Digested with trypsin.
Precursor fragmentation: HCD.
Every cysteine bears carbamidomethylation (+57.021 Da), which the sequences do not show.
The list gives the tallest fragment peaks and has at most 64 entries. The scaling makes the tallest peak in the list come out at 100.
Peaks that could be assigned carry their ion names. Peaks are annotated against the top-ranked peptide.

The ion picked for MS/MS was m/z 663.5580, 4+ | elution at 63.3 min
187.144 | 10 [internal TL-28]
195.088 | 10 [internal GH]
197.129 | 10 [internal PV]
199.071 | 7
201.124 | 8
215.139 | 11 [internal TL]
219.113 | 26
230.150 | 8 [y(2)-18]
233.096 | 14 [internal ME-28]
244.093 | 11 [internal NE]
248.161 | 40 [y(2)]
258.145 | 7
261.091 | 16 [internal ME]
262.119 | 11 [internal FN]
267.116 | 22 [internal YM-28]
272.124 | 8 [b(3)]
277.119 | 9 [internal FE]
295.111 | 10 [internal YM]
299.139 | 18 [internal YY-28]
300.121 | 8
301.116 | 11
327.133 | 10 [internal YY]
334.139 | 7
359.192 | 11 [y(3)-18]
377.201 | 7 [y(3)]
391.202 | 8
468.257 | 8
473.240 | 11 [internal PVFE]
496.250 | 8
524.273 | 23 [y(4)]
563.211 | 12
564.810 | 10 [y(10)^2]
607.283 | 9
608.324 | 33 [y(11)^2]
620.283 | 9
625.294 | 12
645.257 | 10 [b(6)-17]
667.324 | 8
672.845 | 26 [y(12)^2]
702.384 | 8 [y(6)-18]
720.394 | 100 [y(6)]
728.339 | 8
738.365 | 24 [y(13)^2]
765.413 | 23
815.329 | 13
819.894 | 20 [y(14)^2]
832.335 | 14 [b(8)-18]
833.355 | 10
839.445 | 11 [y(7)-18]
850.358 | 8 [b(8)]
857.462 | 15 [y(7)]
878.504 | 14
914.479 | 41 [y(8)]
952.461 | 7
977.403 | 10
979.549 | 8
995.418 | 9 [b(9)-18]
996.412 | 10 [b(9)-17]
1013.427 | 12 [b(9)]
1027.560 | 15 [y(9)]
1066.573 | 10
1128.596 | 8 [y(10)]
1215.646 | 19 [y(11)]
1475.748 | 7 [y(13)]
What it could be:
#1 VGDFNESTYYMESTLGHPVFETK (0.99)
Mass error: +5.0 ppm | Explained intensity: 73% | Cleavages seen: 14 of 22 | Observed mass: 2650.203 Da